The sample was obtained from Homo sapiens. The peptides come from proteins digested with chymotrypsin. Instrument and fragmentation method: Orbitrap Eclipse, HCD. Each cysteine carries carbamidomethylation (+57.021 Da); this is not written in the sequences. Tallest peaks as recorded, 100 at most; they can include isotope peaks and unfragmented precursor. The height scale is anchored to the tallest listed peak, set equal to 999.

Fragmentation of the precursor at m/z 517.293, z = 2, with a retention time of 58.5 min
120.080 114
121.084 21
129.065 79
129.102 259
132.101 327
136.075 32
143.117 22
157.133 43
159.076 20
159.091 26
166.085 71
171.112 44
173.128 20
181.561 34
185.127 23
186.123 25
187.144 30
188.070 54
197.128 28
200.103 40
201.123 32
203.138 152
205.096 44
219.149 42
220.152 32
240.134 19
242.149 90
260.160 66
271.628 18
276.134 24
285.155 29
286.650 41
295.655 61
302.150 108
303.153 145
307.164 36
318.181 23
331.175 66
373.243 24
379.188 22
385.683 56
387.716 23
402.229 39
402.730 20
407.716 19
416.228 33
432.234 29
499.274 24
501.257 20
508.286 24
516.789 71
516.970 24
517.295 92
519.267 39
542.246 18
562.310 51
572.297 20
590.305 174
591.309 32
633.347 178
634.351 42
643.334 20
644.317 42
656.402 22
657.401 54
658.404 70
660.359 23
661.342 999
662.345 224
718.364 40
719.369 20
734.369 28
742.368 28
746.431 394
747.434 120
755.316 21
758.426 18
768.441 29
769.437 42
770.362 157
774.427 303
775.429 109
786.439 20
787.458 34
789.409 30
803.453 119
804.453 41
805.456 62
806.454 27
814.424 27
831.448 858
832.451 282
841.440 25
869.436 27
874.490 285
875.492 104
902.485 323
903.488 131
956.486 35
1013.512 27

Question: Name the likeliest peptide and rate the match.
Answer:
1. RFQSAAIGAL, probability 99%

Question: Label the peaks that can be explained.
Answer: 132.10: y(1) +L, 203.14: y(2) +A, 260.16: y(3) +G, 373.24: y(4) +I, 432.23: b(3) +RFQ, 519.27: b(4) +S, 590.31: b(5) +A, 295.66: b(5)^2, 661.34: b(6) +A, 331.18: b(6)^2, 774.43: b(7) +I, 387.72: b(7)^2, 831.45: b(8) +G, 416.23: b(8)^2, 902.49: b(9) +A, 185.13: y(2)-H2O, 242.15: y(3)-H2O, 501.26: b(4)-H2O, 572.30: b(5)-H2O, 286.65: b(5)-H2O^2, 643.33: b(6)-H2O, 644.32: b(6)-NH3, 814.42: b(8)-NH3, 407.72: b(8)-NH3^2, 562.31: a(5), 633.35: a(6), 746.43: a(7), 803.45: a(8), 874.49: a(9), 508.29: parent-H2O^2, 517.30: parent^2, 129.07: int. GA, 143.12: int. IG-CO, 159.08: int. SA, 171.11: int. IG, 276.13: int. FQ, 120.08: imm(F), 121.08: imm(F) isotope, 591.31: b(5) isotope, 634.35: a(6) isotope, 662.35: b(6) isotope, 747.43: a(7) isotope, 775.43: b(7) isotope, 804.45: a(8) isotope, 832.45: b(8) isotope, 875.49: a(9) isotope, 903.49: b(9) isotope

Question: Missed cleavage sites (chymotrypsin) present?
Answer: Yes, 1; the enzyme did not cut after F2.

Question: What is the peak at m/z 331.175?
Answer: You are looking at b(6)^2 at m/z 331.175, which corresponds to the first 6 residues (RFQSAA), charge 2+.

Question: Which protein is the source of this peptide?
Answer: Histone H3.3 (H3-3A, P84243), residues 84 to 93; number of other genes with the same peptide: 2.